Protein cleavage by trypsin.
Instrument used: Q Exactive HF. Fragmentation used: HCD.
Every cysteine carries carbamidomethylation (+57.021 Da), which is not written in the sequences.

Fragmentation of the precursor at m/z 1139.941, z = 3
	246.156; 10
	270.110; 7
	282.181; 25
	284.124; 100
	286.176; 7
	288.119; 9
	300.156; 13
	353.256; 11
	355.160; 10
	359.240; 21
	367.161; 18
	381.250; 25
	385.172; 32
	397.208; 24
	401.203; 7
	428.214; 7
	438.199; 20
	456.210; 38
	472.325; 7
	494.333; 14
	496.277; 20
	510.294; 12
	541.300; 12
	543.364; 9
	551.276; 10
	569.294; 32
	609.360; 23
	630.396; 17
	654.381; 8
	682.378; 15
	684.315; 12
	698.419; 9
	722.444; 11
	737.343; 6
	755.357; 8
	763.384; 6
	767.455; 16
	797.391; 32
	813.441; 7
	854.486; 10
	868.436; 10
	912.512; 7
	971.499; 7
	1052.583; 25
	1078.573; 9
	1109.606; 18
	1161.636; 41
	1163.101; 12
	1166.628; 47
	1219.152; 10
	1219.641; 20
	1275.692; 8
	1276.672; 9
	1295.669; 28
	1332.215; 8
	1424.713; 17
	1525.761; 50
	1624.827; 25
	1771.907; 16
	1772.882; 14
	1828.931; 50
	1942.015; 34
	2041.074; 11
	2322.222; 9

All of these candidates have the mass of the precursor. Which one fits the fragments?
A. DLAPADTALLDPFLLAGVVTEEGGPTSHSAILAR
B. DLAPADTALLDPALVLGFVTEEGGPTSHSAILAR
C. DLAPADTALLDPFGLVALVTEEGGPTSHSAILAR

Choice B, DLAPADTALLDPALVLGFVTEEGGPTSHSAILAR. b and y ion matches: 25 for A, 30 for B and 25 for C.

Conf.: 98%
Ions assigned: 246.16 is y2, 359.24 is y3, 472.33 is y4, 543.36 is y5, 630.40 is y6, 767.46 is y7, 854.49 is y8, 1052.58 is y10, 1109.61 is y11, 1166.63 is y12, 1295.67 is y13, 1424.71 is y14, 1525.76 is y15, 763.38 is y15^2+, 1624.83 is y16, 1771.91 is y17, 1828.93 is y18, 1942.02 is y19, 971.50 is y19^2+, 2041.07 is y20, 2322.22 is y23, 1161.64 is y23^2+, 1219.15 is y24^2+, 1275.69 is y25^2+, 1332.22 is y26^2+, 300.16 is b3, 397.21 is b4, 684.32 is b7, 755.36 is b8, 868.44 is b9, 737.34 is b8-H2O, 270.11 is internal-ADT-H2O, 282.18 is internal-LAP, 284.12 is internal-PAD, 286.18 is internal-TAL, 288.12 is internal-ADT, 355.16 is internal-APAD, 381.25 is internal-PALV, 385.17 is internal-PADT, 401.20 is internal-DTAL, 456.21 is internal-PADTA, 494.33 is internal-PALVL, 569.29 is internal-PADTAL